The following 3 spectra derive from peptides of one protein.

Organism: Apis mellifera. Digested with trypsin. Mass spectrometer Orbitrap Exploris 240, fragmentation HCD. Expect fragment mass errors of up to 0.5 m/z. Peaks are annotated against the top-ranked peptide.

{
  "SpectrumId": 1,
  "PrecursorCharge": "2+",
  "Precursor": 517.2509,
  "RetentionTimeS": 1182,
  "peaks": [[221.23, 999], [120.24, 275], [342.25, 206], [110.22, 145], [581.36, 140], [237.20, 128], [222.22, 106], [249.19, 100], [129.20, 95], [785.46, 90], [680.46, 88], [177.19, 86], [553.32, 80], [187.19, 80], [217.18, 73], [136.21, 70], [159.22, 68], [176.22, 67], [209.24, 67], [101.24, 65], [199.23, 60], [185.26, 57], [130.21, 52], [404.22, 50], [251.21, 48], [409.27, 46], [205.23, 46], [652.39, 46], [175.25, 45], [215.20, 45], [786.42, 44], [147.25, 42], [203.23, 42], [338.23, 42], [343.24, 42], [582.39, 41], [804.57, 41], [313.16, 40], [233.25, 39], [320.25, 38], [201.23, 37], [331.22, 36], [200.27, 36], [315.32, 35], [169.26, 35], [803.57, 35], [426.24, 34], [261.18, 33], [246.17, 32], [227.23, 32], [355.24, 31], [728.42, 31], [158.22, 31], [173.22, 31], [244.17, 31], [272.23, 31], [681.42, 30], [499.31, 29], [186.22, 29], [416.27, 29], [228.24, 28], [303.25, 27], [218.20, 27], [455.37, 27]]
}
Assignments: 221.23 -> a2 | 120.24 -> immonium F | 342.25 -> y3 | 110.22 -> immonium H | 249.19 -> b2 | 785.46 -> y8 | 187.19 -> y2-H2O | 205.23 -> y2 | 786.42 -> y8 iso1 | 728.42 -> y7 | 455.37 -> y4
Interpretation: TFGDASIHVS (very likely)

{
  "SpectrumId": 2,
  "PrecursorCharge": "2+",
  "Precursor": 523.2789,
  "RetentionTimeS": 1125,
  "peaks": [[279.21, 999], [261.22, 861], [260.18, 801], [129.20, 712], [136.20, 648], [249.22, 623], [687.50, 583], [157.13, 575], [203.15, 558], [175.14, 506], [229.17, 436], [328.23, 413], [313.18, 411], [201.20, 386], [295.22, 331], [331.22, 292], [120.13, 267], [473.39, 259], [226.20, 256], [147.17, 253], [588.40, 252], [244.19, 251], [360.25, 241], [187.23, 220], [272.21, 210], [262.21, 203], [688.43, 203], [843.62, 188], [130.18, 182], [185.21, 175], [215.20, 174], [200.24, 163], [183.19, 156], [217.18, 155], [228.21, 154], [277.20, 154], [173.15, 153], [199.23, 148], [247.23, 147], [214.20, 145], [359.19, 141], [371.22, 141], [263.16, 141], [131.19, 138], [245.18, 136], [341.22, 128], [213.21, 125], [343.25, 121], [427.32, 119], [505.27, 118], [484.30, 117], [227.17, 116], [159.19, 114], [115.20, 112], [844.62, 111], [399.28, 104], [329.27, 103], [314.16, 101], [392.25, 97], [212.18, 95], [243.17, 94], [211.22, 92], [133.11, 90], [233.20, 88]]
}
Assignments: 261.22 -> y2 | 260.18 -> b3 | 129.20 -> y1-H2O | 687.50 -> y6 | 203.15 -> b2 | 175.14 -> a2 | 331.22 -> a4 | 473.39 -> y4 | 147.17 -> y1 | 588.40 -> y5 | 244.19 -> y2-NH3 | 360.25 -> y3 | 688.43 -> y6 iso1 | 843.62 -> y8 | 185.21 -> b2-H2O | 359.19 -> b4 | 341.22 -> b4-H2O | 343.25 -> y3-NH3 | 844.62 -> y8 iso1 | 243.17 -> y2-H2O or b3-NH3
Interpretation: SDGVVDLVNK (near certain)

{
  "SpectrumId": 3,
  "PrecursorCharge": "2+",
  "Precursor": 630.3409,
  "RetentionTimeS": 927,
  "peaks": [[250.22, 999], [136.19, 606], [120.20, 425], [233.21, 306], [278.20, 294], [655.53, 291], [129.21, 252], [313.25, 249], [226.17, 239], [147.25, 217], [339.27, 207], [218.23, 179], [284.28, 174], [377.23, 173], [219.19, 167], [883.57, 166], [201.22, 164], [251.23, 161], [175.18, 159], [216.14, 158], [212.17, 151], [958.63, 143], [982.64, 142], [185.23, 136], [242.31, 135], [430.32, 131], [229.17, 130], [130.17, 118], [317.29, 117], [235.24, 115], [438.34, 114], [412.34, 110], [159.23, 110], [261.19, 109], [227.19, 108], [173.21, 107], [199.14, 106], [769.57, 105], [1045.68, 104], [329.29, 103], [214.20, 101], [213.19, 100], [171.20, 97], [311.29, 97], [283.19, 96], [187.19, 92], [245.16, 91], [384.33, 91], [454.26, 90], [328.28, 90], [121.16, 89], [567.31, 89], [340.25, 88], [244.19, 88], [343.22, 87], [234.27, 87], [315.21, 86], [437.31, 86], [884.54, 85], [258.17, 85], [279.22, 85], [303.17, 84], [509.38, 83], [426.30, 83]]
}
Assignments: 250.22 -> a2 | 136.19 -> immonium Y | 278.20 -> b2 | 655.53 -> y6 | 129.21 -> y1-H2O | 147.25 -> y1 | 218.23 -> y2 | 377.23 -> b3 | 883.57 -> y8 | 201.22 -> y2-NH3 | 982.64 -> y9 | 430.32 -> y4 | 317.29 -> y3 | 412.34 -> y4-H2O | 261.19 -> b2-NH3 | 769.57 -> y7 | 328.28 -> y6^2 | 884.54 -> y8 iso1
Interpretation: NYVNNPQIVAK (near certain)

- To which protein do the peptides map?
  Uncharacterized protein LOC409180 isoform X1 (LOC409180, A0A7M7IMH5).

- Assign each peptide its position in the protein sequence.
  TFGDASIHVS (206-215), SDGVVDLVNK (286-295), NYVNNPQIVAK (337-347).

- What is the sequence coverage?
  The peptides cover 31 of the 481 residues, i.e. 6%.